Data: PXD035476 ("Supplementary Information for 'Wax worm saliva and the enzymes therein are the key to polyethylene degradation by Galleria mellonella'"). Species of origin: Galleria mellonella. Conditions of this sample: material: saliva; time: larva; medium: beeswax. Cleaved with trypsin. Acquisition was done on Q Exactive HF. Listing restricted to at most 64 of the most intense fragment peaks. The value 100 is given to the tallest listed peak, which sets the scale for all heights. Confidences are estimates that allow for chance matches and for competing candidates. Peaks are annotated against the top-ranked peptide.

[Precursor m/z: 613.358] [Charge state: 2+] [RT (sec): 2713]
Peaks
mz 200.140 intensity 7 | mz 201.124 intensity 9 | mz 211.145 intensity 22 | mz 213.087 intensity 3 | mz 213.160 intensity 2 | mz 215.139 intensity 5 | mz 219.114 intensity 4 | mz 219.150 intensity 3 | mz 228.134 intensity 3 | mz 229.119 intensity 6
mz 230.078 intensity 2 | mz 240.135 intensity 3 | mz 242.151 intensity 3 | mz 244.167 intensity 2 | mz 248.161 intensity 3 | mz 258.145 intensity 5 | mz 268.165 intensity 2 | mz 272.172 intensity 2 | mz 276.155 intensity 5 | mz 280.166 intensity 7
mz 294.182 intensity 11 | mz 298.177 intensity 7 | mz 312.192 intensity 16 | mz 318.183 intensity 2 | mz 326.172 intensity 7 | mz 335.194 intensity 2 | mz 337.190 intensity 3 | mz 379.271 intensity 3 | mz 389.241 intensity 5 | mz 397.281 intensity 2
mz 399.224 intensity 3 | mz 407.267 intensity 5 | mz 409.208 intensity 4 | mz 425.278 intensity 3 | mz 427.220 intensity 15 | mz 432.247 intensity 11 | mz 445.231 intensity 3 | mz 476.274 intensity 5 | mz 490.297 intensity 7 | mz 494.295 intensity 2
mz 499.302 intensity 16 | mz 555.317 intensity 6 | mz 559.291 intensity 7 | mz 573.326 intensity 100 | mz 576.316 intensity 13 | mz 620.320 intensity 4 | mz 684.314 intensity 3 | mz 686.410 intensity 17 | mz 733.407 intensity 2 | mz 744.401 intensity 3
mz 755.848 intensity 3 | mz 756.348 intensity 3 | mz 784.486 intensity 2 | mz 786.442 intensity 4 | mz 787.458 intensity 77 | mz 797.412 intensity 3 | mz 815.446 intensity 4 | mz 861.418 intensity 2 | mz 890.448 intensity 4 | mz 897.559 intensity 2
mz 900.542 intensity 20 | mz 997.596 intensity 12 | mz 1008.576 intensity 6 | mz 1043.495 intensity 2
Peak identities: 276.155 -> y2, 389.241 -> y3, 476.274 -> y4, 573.326 -> y5, 686.410 -> y6, 787.458 -> y7, 900.542 -> y8, 997.596 -> y9, 499.302 -> y9++, 229.119 -> b2, 326.172 -> b3, 258.145 -> y2-H2O, 555.317 -> y5-H2O, 335.194 -> y6-NH3++, 490.297 -> y9-H2O++, 201.124 -> a2, 298.177 -> a3, 211.145 -> internal PI, 213.087 -> internal DP, 215.139 -> internal IT, 294.182 -> internal PIT-H2O, 312.192 -> internal PIT, 399.224 -> internal TIPS, 425.278 -> internal PITI, 427.220 -> internal DPIT
Best candidate: LDPITIPSLEK (99%)
Formula: C56H96N12O18 | Monoisotopic mass: 1224.6966 Da | Bonds covered: 8 of 10